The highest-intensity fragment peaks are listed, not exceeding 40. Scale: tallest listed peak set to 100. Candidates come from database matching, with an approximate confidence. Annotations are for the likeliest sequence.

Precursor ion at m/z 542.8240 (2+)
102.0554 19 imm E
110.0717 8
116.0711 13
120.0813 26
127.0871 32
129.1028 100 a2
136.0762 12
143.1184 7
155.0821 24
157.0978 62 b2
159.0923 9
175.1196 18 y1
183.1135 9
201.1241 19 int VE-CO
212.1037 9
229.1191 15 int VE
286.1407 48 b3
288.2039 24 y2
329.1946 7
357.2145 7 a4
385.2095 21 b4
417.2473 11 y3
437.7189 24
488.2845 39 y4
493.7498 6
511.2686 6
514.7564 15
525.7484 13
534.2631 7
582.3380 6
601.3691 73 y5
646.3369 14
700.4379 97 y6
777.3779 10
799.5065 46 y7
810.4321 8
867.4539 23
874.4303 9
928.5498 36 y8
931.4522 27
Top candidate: GVEVVLAELR
Confidence: 99%
Modifications: none | Formula: C48H85N13O15 | Mass error: +4.3 ppm | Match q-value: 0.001 | Neutral mass: 1083.633 Da | Order taken from the database: G1-V2

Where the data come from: The protease here was trypsin. Setup: Orbitrap Exploris 480, HCD.